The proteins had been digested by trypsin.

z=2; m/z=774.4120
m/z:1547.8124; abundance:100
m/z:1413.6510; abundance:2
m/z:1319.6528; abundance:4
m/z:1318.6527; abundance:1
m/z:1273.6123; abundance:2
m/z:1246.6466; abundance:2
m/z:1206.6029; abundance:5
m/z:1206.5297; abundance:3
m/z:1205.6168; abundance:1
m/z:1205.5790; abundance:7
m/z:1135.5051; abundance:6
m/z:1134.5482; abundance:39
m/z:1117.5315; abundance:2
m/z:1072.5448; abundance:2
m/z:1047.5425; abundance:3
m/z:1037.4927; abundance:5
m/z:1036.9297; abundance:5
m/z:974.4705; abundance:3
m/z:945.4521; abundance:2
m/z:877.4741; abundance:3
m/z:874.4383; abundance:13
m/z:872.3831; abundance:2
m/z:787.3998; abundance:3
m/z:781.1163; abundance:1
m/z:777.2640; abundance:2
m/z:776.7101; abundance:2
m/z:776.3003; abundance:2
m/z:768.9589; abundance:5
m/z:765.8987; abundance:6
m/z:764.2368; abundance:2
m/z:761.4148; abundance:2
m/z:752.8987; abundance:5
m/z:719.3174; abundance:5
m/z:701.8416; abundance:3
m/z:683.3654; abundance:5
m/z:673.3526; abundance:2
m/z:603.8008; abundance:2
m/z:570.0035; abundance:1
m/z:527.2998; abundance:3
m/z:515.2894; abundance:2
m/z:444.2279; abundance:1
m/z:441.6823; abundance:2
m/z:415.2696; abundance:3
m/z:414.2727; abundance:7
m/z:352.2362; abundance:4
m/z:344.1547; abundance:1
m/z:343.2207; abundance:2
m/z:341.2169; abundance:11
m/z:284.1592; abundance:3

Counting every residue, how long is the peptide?
Number of residues: 13.

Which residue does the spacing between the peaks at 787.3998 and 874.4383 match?
Here the gap is 87.0385, a match for serine (S) with its residue mass of 87.0320.

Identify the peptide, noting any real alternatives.
TKLAPYSNELQQR [very high]

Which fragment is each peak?
1547.8124 = p | 1134.5482 = y9 | 874.4383 = y7 | 414.2727 = b4 | 1205.5790 = y10 | 765.8987 = p-NH3 2+ | 1037.4927 = y8 | 787.3998 = y6 | 761.4148 = b7 | 673.3526 = y5 | 1117.5315 = y9-NH3 | 1318.6527 = y11